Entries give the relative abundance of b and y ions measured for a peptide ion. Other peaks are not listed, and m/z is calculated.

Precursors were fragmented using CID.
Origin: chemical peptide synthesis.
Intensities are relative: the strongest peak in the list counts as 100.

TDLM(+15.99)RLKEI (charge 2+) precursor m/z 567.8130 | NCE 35
- 217.082 (4) "b2+"
- 261.145 (4) "y2+"
- 330.166 (5) "b3+"
- 389.239 (7) "y3+"
- 403.234 (4) "y6++"
- 437.744 (11) "b7++"
- 459.776 (70) "y7++"
- 477.201 (2) "b4+"
- 502.324 (100) "y4+"
- 517.289 (4) "y8++"
- 633.302 (3) "b5+"
- 658.425 (11) "y5+"
- 746.387 (17) "b6+"
- 805.460 (6) "y6+"
- 874.482 (30) "b7+"
- 918.544 (4) "y7+"

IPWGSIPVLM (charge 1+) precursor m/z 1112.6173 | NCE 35
- 397.223 (2) "b3+"
- 454.245 (6) "b4+"
- 459.264 (22) "y4+"
- 541.277 (25) "b5+"
- 572.348 (5) "y5+"
- 654.361 (100) "b6+"
- 716.401 (1) "y7+"
- 751.414 (2) "b7+"
- 850.482 (37) "b8+"
- 902.480 (11) "y8+"
- 963.566 (43) "b9+"
- 999.533 (10) "y9+"

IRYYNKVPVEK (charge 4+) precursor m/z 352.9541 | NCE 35
- 135.600 (15) "b2++"
- 147.113 (11) "y1+"
- 217.132 (3) "b3++"
- 236.642 (46) "y4++"
- 270.192 (15) "b2+"
- 271.832 (3) "y7+++"
- 276.155 (30) "y2+"
- 280.157 (3) "b6+++"
- 286.176 (8) "y5++"
- 298.663 (10) "b4++"
- 313.180 (18) "b7+++"
- 326.187 (10) "y8+++"
- 345.531 (23) "b8+++"
- 375.224 (16) "y3+"
- 380.541 (13) "y9+++"
- 407.245 (97) "y7++"
- 419.732 (16) "b6++"
- 421.568 (13) "b10+++"
- 433.256 (100) "b3+"
- 469.266 (71) "b7++"
- 472.277 (77) "y4+"
- 488.777 (18) "y8++"
- 517.793 (80) "b8++"
- 567.327 (3) "b9++"
- 570.308 (13) "y9++"
- 571.345 (7) "y5+"
- 596.319 (2) "b4+"
- 710.362 (3) "b5+"

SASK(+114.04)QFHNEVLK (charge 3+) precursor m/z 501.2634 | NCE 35
- 147.113 (1) "y1+"
- 159.076 (6) "b2+"
- 260.197 (2) "y2+"
- 359.265 (2) "y3+"
- 370.208 (3) "y6++"
- 443.743 (17) "y7++"
- 450.720 (1) "b7++"
- 488.246 (5) "b4+"
- 572.263 (3) "b9++"
- 602.351 (4) "y5+"
- 616.305 (2) "b5+"
- 621.797 (4) "b10++"
- 628.841 (14) "y9++"
- 672.357 (100) "y10++"
- 678.339 (5) "b11++"
- 707.875 (8) "y11++"
- 739.410 (2) "y6+"

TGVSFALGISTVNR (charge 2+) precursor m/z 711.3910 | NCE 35
- 258.145 (1) "b3+"
- 289.162 (6) "y2+"
- 345.177 (2) "b4+"
- 388.230 (6) "y3+"
- 489.278 (34) "y4+"
- 492.245 (3) "b5+"
- 563.282 (8) "b6+"
- 576.310 (77) "y5+"
- 582.822 (3) "y11++"
- 632.356 (3) "y12++"
- 676.366 (23) "b7+"
- 689.394 (29) "y6+"
- 733.388 (7) "b8+"
- 746.416 (100) "y7+"
- 846.472 (35) "b9+"
- 859.500 (39) "y8+"
- 930.537 (28) "y9+"
- 933.504 (17) "b10+"
- 1034.552 (2) "b11+"
- 1077.605 (10) "y10+"
- 1133.620 (3) "b12+"
- 1164.637 (11) "y11+"
- 1247.663 (3) "b13+"

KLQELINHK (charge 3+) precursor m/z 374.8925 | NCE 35
- 147.113 (20) "y1+"
- 242.186 (10) "b2+"
- 256.153 (20) "y4++"
- 284.172 (20) "y2+"
- 312.695 (70) "y5++"
- 363.231 (100) "b6++"
- 398.215 (90) "y3+"
- 441.246 (10) "y7++"
- 497.788 (80) "y8++"
- 499.287 (70) "b4+"
- 511.299 (80) "y4+"
- 612.372 (50) "b5+"